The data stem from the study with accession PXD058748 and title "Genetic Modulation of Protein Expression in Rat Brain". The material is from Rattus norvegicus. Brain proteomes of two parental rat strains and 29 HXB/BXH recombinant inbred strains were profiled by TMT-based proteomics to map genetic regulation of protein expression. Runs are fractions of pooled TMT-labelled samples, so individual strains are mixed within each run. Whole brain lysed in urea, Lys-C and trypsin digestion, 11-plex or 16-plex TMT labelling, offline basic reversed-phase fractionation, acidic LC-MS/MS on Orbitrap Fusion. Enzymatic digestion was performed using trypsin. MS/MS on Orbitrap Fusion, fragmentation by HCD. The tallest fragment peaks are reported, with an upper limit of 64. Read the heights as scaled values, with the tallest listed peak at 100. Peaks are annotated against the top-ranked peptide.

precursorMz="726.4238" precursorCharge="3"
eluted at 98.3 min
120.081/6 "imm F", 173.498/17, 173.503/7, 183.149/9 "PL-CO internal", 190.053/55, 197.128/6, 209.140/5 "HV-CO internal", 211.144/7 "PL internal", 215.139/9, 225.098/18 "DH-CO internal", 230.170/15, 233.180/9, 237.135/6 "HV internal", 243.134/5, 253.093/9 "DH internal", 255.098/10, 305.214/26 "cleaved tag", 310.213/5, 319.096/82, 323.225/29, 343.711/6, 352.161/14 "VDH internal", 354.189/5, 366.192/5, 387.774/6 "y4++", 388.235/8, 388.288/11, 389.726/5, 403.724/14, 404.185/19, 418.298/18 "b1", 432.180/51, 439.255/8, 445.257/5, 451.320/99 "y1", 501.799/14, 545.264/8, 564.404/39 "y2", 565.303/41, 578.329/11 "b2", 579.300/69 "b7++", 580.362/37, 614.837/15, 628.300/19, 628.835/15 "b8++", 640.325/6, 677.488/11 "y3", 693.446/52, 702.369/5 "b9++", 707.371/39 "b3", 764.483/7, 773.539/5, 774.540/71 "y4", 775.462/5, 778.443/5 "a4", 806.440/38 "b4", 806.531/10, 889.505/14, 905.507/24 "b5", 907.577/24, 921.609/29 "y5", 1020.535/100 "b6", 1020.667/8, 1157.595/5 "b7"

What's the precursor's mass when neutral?
Mass (neutral) 2176.250 Da, computed as (m/z − 1.00728) × 3.

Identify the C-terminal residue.
K, that is, lysine.

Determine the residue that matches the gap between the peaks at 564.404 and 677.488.
Difference 113.084, in line with leucine or isoleucine (L/I) (residue mass 113.084).

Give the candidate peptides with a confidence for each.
{"(tmtpro)-LC(cam)EVVDHVFPLLK(tmtpro)": 0.99}